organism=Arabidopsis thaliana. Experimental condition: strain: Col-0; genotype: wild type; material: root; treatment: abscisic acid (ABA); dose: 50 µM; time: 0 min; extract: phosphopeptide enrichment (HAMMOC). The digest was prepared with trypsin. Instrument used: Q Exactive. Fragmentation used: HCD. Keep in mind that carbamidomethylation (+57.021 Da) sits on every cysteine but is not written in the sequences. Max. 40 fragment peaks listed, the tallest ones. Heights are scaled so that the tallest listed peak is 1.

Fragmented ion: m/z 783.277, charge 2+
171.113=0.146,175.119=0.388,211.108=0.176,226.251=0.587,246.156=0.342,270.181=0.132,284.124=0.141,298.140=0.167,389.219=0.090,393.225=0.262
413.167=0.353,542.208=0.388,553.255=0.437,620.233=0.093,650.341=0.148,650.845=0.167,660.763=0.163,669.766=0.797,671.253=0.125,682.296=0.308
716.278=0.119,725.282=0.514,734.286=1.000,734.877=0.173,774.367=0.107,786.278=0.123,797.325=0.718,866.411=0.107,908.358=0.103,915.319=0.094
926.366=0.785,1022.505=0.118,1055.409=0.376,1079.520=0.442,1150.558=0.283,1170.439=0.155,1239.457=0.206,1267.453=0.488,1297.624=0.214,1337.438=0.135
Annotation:
175.119 y1+ +R
246.156 y2+ +A
393.225 y3+ +F
553.255 y4+ +C
682.296 y5+ +E
797.325 y6+ +D
926.366 y7+ +E
1055.409 y8+ +E
1170.439 y9+ +D
1337.438 y10+ +S[+79.9663]
908.358 y7-H2O+
1239.457 y10-H3PO4+
620.233 y10-H3PO4++
669.766 y11-H3PO4++
211.108 b2-H2O+
298.140 b3-H3PO4+
413.167 b4-H3PO4+
542.208 b5-H3PO4+
671.253 b6-H3PO4+
786.278 b7-H3PO4+
915.319 b8-H3PO4+
734.286 prec-H3PO4++
Putative peptide: [+42.0106]-SVS[+79.9663]DEEDECFAR
Estimated confidence: almost certain, 98%
Mods: acetylation on the N-terminus and phosphorylation on S3
Molecular formula: C59H89N16O30PS
Theoretical neutral mass: 1564.5389 Da
Bond coverage: 10 of 11
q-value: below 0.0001
Neutral mass: 1564.539 Da
Order not shown by the fragments: S1-V2